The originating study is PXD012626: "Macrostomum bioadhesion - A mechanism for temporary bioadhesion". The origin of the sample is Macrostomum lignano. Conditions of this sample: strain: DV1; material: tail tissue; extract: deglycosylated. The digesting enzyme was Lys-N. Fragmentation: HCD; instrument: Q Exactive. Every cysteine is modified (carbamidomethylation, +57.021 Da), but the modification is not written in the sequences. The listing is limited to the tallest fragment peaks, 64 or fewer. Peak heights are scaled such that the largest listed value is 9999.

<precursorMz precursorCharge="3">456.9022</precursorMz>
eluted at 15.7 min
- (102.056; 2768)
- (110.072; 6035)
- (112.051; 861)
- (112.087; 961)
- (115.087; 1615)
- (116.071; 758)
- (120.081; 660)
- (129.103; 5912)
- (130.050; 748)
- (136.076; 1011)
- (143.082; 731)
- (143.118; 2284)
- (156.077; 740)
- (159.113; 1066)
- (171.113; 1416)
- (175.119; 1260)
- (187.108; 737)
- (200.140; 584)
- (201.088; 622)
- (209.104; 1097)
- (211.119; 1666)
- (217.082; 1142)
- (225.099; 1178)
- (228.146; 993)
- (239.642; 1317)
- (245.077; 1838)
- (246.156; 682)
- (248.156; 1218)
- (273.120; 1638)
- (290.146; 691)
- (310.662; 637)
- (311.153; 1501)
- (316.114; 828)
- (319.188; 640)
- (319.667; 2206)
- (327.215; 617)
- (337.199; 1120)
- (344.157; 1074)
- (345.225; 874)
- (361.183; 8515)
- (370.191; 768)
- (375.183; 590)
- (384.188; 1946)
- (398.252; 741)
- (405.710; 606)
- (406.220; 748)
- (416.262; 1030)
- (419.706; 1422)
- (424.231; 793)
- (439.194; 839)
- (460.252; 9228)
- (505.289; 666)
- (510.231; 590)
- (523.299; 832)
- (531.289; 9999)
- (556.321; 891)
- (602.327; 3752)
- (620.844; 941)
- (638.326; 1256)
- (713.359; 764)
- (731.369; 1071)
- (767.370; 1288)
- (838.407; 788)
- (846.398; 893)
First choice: KAHSVDEAAVARD
Match confidence: 99%
Could also be: none close
Monoisotopic mass: 1367.6793 Da
Error: +4.0 ppm
Share of listed intensity explained: 78%
Precursor neutral mass: 1367.685 Da
Ion assignments: 102.056 [E immonium]; 110.072 [H immonium]; 112.087 [R-NH3 immonium]; 115.087 [internal AA-CO]; 143.082 [internal AA]; 143.118 [internal AV-CO]; 159.113 [internal SV-CO]; 171.113 [internal AV]; 187.108 [internal SV]; 200.140 [b2+]; 201.088 [internal EA]; 209.104 [internal AH]; 217.082 [internal DE-CO]; 225.099 [internal HS]; 228.146 [internal AR]; 245.077 [internal DE]; 273.120 [y2-NH3+]; 290.146 [y2+]; 310.662 [b6-H2O++]; 311.153 [b6-NH3++]; 316.114 [internal DEA]; 319.188 [b3-H2O+]; 319.667 [b6++]; 327.215 [internal VAR]; 337.199 [b3+]; 344.157 [y3-NH3+]; 361.183 [y3+]; 375.183 [b7-H2O++]; 384.188 [b7++]; 398.252 [internal AVAR]; 406.220 [b4-H2O+]; 419.706 [b8++]; 424.231 [b4+]; 439.194 [internal HSVD]; 460.252 [y4+]; 505.289 [b5-H2O+]; 523.299 [b5+]; 531.289 [y5+]; 602.327 [y6+]; 638.326 [b6+]; 713.359 [y7-H2O+]; 731.369 [y7+]; 767.370 [b7+]; 838.407 [b8+]; 846.398 [y8+]